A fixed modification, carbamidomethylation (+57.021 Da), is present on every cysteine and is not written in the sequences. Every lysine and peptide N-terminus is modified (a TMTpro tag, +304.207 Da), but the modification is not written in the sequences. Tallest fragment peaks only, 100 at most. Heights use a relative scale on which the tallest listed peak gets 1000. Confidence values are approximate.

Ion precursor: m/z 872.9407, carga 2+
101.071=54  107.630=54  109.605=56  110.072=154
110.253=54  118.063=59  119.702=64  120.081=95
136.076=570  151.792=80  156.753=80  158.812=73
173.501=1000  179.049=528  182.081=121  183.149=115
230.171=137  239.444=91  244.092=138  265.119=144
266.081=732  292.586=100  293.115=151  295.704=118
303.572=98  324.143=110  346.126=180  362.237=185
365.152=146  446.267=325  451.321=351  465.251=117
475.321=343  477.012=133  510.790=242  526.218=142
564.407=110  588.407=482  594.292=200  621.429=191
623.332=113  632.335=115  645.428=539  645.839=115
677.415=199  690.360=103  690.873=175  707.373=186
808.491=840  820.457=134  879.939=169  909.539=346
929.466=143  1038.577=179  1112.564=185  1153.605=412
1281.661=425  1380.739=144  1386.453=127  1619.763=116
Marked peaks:
- Q immonium, 101.071
- Y immonium, 136.076
- y1, 179.049
- internal DQ, 244.092
- internal YT, 265.119
- y2, 266.081
- internal TED, 346.126
- b1, 362.237
- y3, 365.152
- b2, 475.321
- b3, 588.407
- b4, 645.428
- b5, 808.491
- b6, 909.539
- b7, 1038.577
- b8, 1153.605
- b9, 1281.661
- b10, 1380.739
Candidate: GILGYTEDQVVSC (0.99)
PTMs: only the fixed ones
Chemical formula: C69[13C]7H122N16[15N]2O26S
Error: -0.3 ppm
Cleavages seen: 12 of 12
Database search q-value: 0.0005
Cleavage: one end was not made by the enzyme

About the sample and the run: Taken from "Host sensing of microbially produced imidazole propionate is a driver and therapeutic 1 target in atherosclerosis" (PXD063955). The sample was obtained from Mus musculus. Cleavage enzyme: trypsin. Fragment spectra were generated by HCD and measured on Orbitrap Fusion.